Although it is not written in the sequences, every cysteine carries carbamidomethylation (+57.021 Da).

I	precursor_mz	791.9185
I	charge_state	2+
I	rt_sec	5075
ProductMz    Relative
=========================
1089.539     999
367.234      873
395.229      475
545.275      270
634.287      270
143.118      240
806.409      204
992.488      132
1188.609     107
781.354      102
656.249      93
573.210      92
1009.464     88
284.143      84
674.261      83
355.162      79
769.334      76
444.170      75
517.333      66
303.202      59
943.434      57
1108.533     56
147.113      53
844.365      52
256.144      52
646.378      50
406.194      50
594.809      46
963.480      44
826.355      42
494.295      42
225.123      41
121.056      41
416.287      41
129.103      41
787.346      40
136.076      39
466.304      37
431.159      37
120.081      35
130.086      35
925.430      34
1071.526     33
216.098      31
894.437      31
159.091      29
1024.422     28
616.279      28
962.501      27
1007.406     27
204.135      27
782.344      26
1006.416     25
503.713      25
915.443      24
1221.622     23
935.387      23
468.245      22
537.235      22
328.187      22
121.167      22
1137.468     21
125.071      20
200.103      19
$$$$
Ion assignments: y9+ 1089.539, a4+ 367.234, b4+ 395.229, y9++ 545.275, y7+ 806.409, y8+ 992.488, y10+ 1188.609, int. PWCE 573.210, int. PWCET 674.261, int. PWC 444.170, y5+ 517.333, y3+ 303.202, y1+ 147.113, y6+ 646.378, y10++ 594.809, b5+ 494.295, b2+ 225.123, y4+ 416.287, y1-H2O+ 129.103, int. PWCETI 787.346, a5+ 466.304, y1-NH3+ 130.086, y9-H2O+ 1071.526, imm W 159.091
Suggested sequence: [-17.0265]-QLGIVPWCETIGVK - 0.99
PTMs: cyclisation to pyroglutamate on the N-terminus
Calculated mass: 1581.8225 Da
Backbone bonds with an ion: 10 of 13
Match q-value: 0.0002
From protein: Peptidase, M16 family (PBR_0432, D8DUF2)
Probable second peptide in the scan: NTTGSGYNASAMLVDLFPMSDGK, 3+, precursor 792.70. Ions: y2+ 204.135, b2+ 216.098, y4+ 406.194, y5+ 537.235, y6+ 634.287, y7+ 781.354, y8+ 894.437, y9+ 1009.464, y10+ 1108.533, y11+ 1221.622

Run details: Origin (species): Segatella baroniae B14. Recorded for this sample: strain: B14; material: cells; medium: M2-B. Protein cleavage by trypsin. The peptide ions were fragmented by HCD; the mass spectrometer was Q Exactive HF.